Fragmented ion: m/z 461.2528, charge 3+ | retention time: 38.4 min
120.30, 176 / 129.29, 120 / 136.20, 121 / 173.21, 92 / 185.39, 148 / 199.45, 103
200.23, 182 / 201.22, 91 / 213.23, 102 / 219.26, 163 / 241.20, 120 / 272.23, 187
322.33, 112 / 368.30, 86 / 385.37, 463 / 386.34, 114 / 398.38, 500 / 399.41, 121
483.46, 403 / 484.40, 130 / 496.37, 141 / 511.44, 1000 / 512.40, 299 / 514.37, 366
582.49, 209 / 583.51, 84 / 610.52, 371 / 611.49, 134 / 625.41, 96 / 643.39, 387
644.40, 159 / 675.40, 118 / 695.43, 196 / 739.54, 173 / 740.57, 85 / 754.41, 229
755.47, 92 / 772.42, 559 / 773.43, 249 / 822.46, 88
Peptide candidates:
1) RIQLVEEELD[Dehydrated]R	0.85
Molecular formula: C59H100N18O20
Calculated monoisotopic mass: 1380.7361 Da
Explained intensity: 75%
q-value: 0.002
Order not fixed by the main ion series: R1-Q3, D10-R11
Marked peaks: b4 (511.44), y6 (772.42), b3 (398.38), y3 (385.37), a4 (483.46), y5 (643.39), b5 (610.52), y4 (514.37), b4 13C (512.40), y6 13C (773.43), y6-H2O (754.41), y2 (272.23), b6 (739.54), y5 13C (644.40), y4-H2O (496.37), b5 13C (611.49), b3 13C (399.41), a1 (129.29), y3 13C (386.34), y5++ (322.33), y5-H2O (625.41), y6-H2O 13C (755.47), y3-NH3 (368.30), b6 13C (740.57)

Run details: Sample: Homo sapiens. Sample conditions: material: skeletal muscle biopsy; clinical group: healthy (no neuromuscular disorder); extract: whole tissue protein lysate, tryptic digest. The sample was digested using trypsin. Fragmentation by HCD; spectra measured on Orbitrap Fusion Lumos. Fragment tolerance: 0.5 m/z.